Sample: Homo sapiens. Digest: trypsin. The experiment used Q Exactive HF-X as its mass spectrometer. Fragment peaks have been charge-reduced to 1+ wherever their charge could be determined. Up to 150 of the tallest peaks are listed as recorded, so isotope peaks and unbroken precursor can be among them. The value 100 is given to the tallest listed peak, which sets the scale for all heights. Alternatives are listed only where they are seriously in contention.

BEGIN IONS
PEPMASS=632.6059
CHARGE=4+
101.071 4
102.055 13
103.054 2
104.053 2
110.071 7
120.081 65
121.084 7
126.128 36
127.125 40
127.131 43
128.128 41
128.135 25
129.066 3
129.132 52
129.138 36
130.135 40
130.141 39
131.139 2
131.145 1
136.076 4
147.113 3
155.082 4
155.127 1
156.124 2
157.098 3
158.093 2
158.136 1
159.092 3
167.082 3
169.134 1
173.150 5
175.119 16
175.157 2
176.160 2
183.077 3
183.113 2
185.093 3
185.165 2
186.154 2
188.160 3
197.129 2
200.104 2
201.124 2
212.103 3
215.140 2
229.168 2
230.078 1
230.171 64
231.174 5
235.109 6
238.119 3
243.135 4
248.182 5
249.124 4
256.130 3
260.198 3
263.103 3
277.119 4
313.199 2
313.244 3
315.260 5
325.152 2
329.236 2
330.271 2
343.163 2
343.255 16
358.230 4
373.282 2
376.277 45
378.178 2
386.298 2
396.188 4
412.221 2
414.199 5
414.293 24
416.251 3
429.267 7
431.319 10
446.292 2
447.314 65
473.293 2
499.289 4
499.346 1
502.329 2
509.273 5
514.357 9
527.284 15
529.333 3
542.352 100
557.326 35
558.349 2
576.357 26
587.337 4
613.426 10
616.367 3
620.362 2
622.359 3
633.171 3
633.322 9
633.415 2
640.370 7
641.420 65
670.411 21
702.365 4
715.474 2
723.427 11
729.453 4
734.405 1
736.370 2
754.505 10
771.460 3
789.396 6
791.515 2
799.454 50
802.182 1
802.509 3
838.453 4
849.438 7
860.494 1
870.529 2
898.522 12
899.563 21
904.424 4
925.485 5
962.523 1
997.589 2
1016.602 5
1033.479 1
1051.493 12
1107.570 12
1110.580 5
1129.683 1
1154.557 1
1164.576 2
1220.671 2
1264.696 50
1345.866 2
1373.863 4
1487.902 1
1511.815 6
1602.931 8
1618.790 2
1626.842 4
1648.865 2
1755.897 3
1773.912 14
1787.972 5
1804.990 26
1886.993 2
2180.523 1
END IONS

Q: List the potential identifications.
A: (tmt)-LAQVIFDK(tmt)NDSDFEAK(tmt)
Probability correct: 99%
Other candidates: none

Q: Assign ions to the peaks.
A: 101.071 Q immonium, 102.055 E immonium, 120.081 F immonium, 121.084 F immonium+i, 126.128 reporter, 127.125 reporter, 127.131 reporter, 128.128 reporter, 128.135 reporter, 129.132 reporter, 129.138 reporter, 130.135 reporter, 130.141 reporter, 131.139 reporter, 131.145 reporter, 200.104 int AQ, 230.078 int ND, 230.171 tag ion, 231.174 tag ion+i, 235.109 int FD-28, 249.124 int FE-28, 263.103 int FD, 277.119 int FE, 315.260 a(1), 343.255 b(1), 376.277 y(1), 386.298 a(2), 414.293 b(2), 447.314 y(2), 473.293 int DK(tmt), 514.357 a(3), 542.352 b(3), 558.349 y(3)-18, 576.357 y(3), 587.337 int DK(tmt)N, 613.426 a(4), 620.362 int FDK(tmt), 641.420 b(4), 702.365 int DK(tmt)ND, 723.427 y(4), 734.405 int FDK(tmt)N, 754.505 b(5), 838.453 y(5), 925.485 y(6), 1016.602 b(7), 1154.557 y(8), 1345.866 a(8), 1373.863 b(8), 1487.902 b(9), 1511.815 y(9), 1602.931 b(10), 1626.842 y(10), 1755.897 y(11)-18, 1773.912 y(11), 1787.972 b(12)-17, 1804.990 b(12), 1886.993 y(12)